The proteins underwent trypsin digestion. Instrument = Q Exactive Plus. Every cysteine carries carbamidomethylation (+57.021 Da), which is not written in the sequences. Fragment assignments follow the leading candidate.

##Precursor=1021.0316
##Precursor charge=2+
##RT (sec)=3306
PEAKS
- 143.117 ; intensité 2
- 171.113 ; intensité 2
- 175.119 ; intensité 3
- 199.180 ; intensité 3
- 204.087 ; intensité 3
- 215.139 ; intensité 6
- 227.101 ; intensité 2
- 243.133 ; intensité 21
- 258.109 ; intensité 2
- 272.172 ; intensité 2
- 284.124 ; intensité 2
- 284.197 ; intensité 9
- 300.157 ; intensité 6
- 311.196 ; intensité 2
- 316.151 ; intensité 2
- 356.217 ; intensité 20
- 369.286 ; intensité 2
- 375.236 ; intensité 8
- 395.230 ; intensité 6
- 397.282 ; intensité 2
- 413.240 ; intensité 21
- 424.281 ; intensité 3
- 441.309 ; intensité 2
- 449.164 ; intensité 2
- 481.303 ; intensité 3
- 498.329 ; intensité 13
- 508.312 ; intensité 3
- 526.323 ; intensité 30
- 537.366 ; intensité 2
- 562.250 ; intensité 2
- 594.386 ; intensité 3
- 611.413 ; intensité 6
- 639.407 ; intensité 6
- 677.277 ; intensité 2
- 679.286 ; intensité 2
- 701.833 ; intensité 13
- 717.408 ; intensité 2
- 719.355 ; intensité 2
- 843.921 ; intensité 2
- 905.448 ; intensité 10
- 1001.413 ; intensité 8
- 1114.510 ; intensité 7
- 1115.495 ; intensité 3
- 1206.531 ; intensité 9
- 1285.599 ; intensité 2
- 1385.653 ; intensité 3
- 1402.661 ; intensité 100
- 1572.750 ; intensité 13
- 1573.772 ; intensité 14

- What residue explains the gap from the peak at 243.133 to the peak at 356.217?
  The gap comes to 113.084. The residue that fits is leucine or isoleucine (L/I), residue mass 113.084.

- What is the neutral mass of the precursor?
  First m/z − 1.00728, then × 2: 2040.049 Da.

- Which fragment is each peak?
  175.119 -> y1; 375.236 -> y3; 905.448 -> y8; 1206.531 -> y11; 1402.661 -> y13; 701.833 -> y13^2; 1572.750 -> y15; 243.133 -> b2; 356.217 -> b3; 526.323 -> b5; 639.407 -> b6; 508.312 -> b5-18; 215.139 -> a2; 498.329 -> a5; 611.413 -> a6; 143.117 -> int IG-28; 171.113 -> int IG; 284.197 -> int LIG; 316.151 -> int DSL; 397.282 -> int LIGI; 413.240 -> int ELIG

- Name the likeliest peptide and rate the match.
  * IELIGIPVGEDWGTADSLR [99%]

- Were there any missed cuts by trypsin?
  Zero.